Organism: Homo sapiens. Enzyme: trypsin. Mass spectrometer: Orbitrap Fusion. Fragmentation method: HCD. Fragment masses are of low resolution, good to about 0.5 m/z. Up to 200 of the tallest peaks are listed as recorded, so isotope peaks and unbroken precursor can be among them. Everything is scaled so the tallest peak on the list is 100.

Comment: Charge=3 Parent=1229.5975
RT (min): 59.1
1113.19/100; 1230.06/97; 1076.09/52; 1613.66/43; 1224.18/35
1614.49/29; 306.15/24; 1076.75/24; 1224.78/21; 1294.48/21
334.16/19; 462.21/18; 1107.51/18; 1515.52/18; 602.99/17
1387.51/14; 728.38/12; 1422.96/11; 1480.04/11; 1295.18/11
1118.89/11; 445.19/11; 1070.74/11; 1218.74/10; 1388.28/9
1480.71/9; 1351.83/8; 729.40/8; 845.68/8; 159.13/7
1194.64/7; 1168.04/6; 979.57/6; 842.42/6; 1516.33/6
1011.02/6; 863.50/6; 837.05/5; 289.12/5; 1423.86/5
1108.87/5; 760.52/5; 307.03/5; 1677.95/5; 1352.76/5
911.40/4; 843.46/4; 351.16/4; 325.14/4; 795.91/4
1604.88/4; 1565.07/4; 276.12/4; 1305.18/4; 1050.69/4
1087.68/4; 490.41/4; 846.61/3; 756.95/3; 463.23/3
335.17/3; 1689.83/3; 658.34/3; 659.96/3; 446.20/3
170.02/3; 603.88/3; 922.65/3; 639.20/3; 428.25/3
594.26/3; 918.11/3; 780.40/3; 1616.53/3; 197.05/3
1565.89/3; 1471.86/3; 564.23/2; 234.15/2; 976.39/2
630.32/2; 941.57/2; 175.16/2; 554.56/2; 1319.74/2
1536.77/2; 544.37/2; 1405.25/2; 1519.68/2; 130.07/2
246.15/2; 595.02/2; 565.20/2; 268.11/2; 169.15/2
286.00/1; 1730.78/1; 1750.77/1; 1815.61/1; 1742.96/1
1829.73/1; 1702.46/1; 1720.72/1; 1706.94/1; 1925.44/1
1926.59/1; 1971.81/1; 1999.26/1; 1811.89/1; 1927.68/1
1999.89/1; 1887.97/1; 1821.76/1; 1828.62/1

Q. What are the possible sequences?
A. WFQPVANAADAEAVRGAQDVAGGSNPGAHNPSANLAR
Match probability: 99%

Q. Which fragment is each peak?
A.
y(1)	175.16
y(7)	728.38
y(9)	979.57
y(9)++	490.41
y(10)	1050.69
y(11)	1107.51
y(12)++	602.99
y(13)++	659.96
y(16)++	760.52
y(17)++	795.91
y(18)	1689.83
y(18)++	845.68
y(27)++	1294.48
y(28)++	1351.83
y(29)++	1387.51
y(30)++	1422.96
y(32)++	1515.52
y(33)++	1565.07
y(34)++	1613.66
y(34)+++	1076.09
y(35)+++	1118.89
b(2)	334.16
b(3)	462.21
b(5)	658.34
b(22)++	1113.19
b(3)-NH3	445.19
a(2)	306.15
a(5)	630.32
y(31)++ or b(30)++	1480.04
b(3)-NH3 iso1	446.20
b(3) iso1	463.23

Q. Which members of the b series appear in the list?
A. b2, b3, b5 and b22.

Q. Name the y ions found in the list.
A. y1, y7, y9, y10, y11, y12, y13, y16, y17, y18, y27, y28, y29, y30, y32, y33, y34 and y35.

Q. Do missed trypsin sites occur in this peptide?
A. Missed sites: 1, after R15.